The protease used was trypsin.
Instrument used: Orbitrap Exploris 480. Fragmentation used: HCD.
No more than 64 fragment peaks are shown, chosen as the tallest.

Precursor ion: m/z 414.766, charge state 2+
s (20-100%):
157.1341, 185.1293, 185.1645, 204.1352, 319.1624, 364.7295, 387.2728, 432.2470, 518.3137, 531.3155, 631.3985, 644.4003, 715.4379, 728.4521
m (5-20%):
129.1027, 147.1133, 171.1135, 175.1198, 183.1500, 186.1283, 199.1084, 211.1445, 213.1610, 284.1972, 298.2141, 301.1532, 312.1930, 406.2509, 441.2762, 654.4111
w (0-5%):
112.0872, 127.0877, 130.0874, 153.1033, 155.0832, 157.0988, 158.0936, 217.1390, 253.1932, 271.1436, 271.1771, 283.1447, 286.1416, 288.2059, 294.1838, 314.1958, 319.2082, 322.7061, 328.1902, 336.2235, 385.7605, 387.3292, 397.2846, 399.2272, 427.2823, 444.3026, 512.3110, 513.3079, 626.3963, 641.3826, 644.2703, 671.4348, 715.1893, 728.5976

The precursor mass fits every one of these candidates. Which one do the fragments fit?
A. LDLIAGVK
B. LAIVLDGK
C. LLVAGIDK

B fits best. The b and y ion matches total 2 for A, 11 for B and 4 for C.

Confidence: 99%
Labelled peaks: {"y6": 644.4003, "y5": 531.3155, "y4": 432.2470, "y7": 715.4379, "a2": 157.1341, "b2": 185.1293, "y3": 319.1624, "y2": 204.1352, "IV-CO internal": 185.1645, "IV internal": 213.1610, "y1-H2O": 129.1027, "b3": 298.2141, "AIV internal": 284.1972, "IVLD internal": 441.2762, "y1": 147.1133, "y3-H2O": 301.1532, "precursor-NH3++": 406.2509, "VLD internal": 328.1902, "y6++": 322.7061, "y6-H2O": 626.3963, "y5-H2O": 513.3079, "b4": 397.2846, "y1-NH3": 130.0874, "LDG internal": 286.1416}
Probable second peptide in the scan: TPLMVIR (2+, m/z 415.25): y1 175.1198, b2 199.1084, y2 288.2059, b3 312.1930, y3 387.2728, y4 518.3137, y5 631.3985, y6 728.4521